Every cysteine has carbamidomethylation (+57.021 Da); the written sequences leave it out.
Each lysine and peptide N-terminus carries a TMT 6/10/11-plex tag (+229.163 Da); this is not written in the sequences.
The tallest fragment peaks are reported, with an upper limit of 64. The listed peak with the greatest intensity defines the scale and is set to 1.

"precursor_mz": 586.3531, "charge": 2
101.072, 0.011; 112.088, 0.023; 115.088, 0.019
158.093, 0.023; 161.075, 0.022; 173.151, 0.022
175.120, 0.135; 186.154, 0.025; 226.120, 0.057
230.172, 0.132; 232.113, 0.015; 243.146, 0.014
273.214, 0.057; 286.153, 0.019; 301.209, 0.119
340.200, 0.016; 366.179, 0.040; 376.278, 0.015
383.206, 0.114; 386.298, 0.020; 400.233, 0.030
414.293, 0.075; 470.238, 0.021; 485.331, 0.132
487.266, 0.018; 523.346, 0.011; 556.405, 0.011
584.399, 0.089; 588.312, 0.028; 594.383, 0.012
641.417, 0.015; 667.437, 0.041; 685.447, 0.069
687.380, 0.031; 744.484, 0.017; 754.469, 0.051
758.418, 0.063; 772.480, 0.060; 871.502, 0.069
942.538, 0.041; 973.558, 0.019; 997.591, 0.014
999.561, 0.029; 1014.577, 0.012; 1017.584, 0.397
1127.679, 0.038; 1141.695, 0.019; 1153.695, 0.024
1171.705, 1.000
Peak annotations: 101.072 imm Q, 112.088 imm R-NH3, 158.093 y1-NH3+, 175.120 y1+, 230.172 intact tag, 273.214 a1+, 286.153 y2-NH3+, 301.209 b1+, 383.206 y3-NH3+, 386.298 a2+, 400.233 y3+, 414.293 b2+, 470.238 y4-NH3+, 485.331 b3+, 487.266 y4+, 556.405 a4+, 584.399 b4+, 588.312 y5+, 667.437 b5-H2O+, 685.447 b5+, 687.380 y6+, 744.484 a6+, 754.469 b6-H2O+, 758.418 y7+, 772.480 b6+, 871.502 y8+, 997.591 b8+, 1171.705 p+
Rank 1: ALAVTSPQR - 99%
Chemical formula: C48[13C]4H91N14[15N]O15
Bond coverage: 7 of 8
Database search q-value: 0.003
Species: Cupriavidus necator
Observed mass: 1170.692 Da
Order taken from the database: P7-Q8

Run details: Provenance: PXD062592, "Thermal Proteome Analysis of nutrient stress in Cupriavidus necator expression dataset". The analysed material came from Cupriavidus necator H16. Sample conditions: strain: H16; material: cells. Digestion of the proteins employed trypsin. Source instrument: Q Exactive. The software merged each recognised isotope cluster into one peak at charge 1.